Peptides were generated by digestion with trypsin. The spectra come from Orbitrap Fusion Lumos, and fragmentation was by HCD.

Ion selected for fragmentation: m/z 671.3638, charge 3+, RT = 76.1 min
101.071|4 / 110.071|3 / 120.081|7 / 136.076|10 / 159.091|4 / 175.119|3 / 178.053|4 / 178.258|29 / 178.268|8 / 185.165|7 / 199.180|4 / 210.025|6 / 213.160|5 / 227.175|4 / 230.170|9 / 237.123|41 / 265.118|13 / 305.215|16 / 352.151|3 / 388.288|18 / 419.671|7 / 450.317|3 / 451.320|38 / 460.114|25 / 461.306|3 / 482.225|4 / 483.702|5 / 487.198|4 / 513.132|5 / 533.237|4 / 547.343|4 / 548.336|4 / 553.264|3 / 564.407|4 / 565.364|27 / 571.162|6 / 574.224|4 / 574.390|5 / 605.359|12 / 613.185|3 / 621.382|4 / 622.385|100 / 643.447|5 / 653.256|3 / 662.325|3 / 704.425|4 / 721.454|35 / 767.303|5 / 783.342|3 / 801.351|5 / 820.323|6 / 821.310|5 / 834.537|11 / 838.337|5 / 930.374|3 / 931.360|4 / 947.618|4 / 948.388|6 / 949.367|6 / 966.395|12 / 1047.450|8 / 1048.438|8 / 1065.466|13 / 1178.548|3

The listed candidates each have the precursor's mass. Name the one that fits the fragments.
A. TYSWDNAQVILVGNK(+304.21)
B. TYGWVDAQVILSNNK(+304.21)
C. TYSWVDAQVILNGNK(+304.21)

Result: A, TYSWDNAQVILVGNK(+304.21). Match counts for b and y ions: 14 for A, 3 for B and 5 for C.

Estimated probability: 95%
Lower-ranked matches: TYSWDNAQVLLVGNK(+304.21), probability 5%
Ions assigned, assuming the first: 101.071 -> imm(Q), 136.076 -> imm(Y), 159.091 -> imm(W), 185.165 -> int(VI-CO), 199.180 -> int(IL-CO), 213.160 -> int(VI), 227.175 -> int(IL), 237.123 -> a2, 265.118 -> b2, 305.215 -> tag ion, 352.151 -> b3, 451.320 -> y1, 487.198 -> int(WDNA), 548.336 -> y2-NH3, 565.364 -> y2, 605.359 -> y3-NH3, 622.385 -> y3, 653.256 -> b5, 704.425 -> y4-NH3, 721.454 -> y4, 767.303 -> b6, 820.323 -> b7-H2O, 821.310 -> b7-NH3, 834.537 -> y5, 838.337 -> b7, 947.618 -> y6, 948.388 -> b8-H2O, 949.367 -> b8-NH3, 966.395 -> b8, 1047.450 -> b9-H2O, 1048.438 -> b9-NH3, 1065.466 -> b9, 1178.548 -> b10